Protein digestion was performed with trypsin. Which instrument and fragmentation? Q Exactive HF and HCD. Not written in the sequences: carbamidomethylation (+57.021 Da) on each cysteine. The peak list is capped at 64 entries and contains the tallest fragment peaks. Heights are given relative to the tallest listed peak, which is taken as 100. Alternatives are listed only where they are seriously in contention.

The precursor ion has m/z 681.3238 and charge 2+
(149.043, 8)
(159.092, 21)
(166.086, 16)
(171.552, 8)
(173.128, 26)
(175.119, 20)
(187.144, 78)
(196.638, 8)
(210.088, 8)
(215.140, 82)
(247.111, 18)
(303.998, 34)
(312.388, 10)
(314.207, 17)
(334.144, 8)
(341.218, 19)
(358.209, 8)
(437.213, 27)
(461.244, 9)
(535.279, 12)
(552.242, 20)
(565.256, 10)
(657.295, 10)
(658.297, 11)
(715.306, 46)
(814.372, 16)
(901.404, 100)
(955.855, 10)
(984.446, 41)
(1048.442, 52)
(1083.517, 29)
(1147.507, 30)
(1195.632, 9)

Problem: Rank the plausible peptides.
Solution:
* TLVM(ox)SVYDFDR (prob. 99%)

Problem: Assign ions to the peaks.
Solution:
* 901.404 = y7
* 215.140 = b2
* 187.144 = a2
* 1048.442 = y8
* 715.306 = y5
* 984.446 = y8-CH4SO
* 1147.507 = y9
* 1083.517 = y9-CH4SO
* 437.213 = y3
* 175.119 = y1
* 552.242 = y4
* 247.111 = internal-VM(ox)
* 314.207 = b3
* 814.372 = y6
* 565.256 = y9-H2O++
* 461.244 = b4
* 334.144 = internal-VM(ox)S

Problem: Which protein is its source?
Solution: Synaptotagmin-2 isoform X1 (syt2a, A0AC58INT1), residues 229 to 239.